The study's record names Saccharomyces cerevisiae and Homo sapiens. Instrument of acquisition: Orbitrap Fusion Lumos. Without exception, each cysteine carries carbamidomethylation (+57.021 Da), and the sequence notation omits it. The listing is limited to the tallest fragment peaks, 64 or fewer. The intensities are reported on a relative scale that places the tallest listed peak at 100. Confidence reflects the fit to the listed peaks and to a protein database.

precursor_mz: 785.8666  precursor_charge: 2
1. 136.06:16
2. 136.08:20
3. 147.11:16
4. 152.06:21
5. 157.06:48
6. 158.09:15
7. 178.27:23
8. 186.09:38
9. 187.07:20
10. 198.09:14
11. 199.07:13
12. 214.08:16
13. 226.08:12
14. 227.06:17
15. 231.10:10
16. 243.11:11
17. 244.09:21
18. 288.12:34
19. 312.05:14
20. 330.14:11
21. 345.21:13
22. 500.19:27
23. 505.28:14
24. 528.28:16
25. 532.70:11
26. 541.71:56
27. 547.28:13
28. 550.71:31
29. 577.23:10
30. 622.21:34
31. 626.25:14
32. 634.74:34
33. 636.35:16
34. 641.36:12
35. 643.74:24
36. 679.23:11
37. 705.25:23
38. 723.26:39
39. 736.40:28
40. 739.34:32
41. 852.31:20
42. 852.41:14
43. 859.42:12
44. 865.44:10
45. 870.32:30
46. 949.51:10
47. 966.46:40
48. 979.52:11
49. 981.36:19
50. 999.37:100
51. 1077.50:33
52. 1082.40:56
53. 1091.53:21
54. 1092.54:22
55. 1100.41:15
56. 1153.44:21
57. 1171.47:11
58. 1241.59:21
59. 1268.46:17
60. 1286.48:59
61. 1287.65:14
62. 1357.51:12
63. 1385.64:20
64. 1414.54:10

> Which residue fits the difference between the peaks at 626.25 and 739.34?
That is a gap of 113.09, so it matches leucine or isoleucine (L/I) (residue mass 113.08).

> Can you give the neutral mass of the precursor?
1569.719 Da, calculated as (m/z − 1.00728) × 2.

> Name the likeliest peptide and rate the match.
1) NAGSFQNLLNS(+79.97)PTK, very likely

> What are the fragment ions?
  147.11 y1
  158.09 a2
  186.09 b2
  226.08 b3-NH3
  243.11 b3
  330.14 b4
  345.21 y3
  528.28 y5-H3PO4
  626.25 y5
  641.36 y6-H3PO4
  739.34 y6
  966.46 y8
  1077.50 y9-NH3
  1241.59 y10
  1385.64 y12

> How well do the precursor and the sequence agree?
Since the calculated m/z is 785.8667, the error works out to -0.1 ppm.

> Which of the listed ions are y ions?
y1, y3, y5, y6, y8, y10 and y12.

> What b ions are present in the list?
b2, b3 and b4.

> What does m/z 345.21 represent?
Peak m/z 345.21 -> y3: the last 3 residues (PTK), charge 1+.